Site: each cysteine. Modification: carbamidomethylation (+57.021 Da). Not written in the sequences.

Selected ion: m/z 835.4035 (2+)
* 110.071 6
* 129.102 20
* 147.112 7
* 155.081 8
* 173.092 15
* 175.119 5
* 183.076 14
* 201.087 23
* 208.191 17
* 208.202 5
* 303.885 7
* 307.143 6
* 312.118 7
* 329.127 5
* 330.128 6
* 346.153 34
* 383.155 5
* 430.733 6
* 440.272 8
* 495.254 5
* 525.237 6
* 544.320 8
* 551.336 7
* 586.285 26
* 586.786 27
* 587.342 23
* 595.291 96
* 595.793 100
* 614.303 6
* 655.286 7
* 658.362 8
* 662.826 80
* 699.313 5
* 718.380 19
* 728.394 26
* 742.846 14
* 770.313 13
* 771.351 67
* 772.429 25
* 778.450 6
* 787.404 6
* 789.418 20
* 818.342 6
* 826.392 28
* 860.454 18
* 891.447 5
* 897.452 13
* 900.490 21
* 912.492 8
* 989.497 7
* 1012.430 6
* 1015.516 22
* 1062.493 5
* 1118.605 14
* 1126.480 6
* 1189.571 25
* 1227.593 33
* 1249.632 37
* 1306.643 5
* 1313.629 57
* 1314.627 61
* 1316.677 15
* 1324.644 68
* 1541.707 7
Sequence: KGCPPDDIENPRGSK
Posterior probability: 99%
Formula: C68H112N22O25S; Error: +2.1 ppm; Matched intensity: 37%; Bonds covered: 10 of 14; Protein: Integrin beta-1 (ITGB1, P05556); Protein positions: 73-87; Organism: Homo sapiens; Observed mass: 1668.792 Da
Ion assignments:
m/z 129.102: y(1)-H2O
m/z 147.112: y(1)
m/z 329.127: b(3)-NH3
m/z 346.153: b(3)
m/z 544.320: y(5)
m/z 614.303: y(11)++
m/z 655.286: b(6)
m/z 658.362: y(6)
m/z 662.826: y(12)++
m/z 742.846: y(13)++
m/z 770.313: b(7)
m/z 771.351: y(14)++
m/z 787.404: y(7)
m/z 826.392: precursor-H2O++
m/z 900.490: y(8)
m/z 1012.430: b(9)
m/z 1015.516: y(9)
m/z 1126.480: b(10)
m/z 1227.593: y(11)
m/z 1306.643: y(12)-H2O
m/z 1324.644: y(12)
m/z 1541.707: y(14)

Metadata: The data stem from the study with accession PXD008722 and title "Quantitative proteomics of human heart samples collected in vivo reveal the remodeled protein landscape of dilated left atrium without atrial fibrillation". The sample material stems from Homo sapiens. Experimental condition: material: right atrium biopsy; clinical group: mitral valve regurgitation; fraction: 9. The digestion used trypsin. Which instrument and fragmentation? Q Exactive and HCD.